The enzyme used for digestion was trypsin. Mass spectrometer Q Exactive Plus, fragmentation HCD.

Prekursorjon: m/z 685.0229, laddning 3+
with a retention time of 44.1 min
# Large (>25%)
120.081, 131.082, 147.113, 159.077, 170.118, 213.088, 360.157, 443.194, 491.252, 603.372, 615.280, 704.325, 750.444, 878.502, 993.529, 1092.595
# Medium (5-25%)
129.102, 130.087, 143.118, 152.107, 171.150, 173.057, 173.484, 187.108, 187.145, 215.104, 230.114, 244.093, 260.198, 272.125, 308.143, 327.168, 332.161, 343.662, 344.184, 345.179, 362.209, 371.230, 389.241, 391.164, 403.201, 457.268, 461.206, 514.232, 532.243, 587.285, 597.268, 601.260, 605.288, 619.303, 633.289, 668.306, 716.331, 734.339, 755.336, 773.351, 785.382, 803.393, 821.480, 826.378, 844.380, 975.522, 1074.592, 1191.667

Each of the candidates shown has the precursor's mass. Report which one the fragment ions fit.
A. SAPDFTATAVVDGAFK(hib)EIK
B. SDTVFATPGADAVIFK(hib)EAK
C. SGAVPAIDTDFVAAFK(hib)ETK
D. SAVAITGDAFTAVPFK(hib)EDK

(A)

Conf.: strong
Annotation: y1 at 147.113, y2 at 260.198, y3 at 389.241, y4 at 603.372, y5 at 750.444, y6 at 821.480, y7 at 878.502, y8 at 993.529, y9 at 1092.595, y10 at 1191.667, b2 at 159.077, y1-H2O at 129.102, y1-NH3 at 130.087, y3-H2O at 371.230, y8-H2O at 975.522, y9-H2O at 1074.592, b6-H2O at 601.260, b8-H2O at 773.351, b9-H2O at 844.380, a2 at 131.082, internal-DG at 173.057, internal-VD-CO at 187.108, internal-PD at 213.088, internal-VD at 215.104, internal-DGA at 244.093, internal-VDG at 272.125, internal-K(hib)E at 344.184, internal-TATA at 345.179, internal-PDF at 360.157, internal-FK(hib) at 362.209, internal-DGAF at 391.164, internal-K(hib)EI at 457.268, internal-PDFT at 461.206, internal-FK(hib)E at 491.252, internal-PDFTA at 532.243, internal-PDFTAT at 633.289, imm. F at 120.081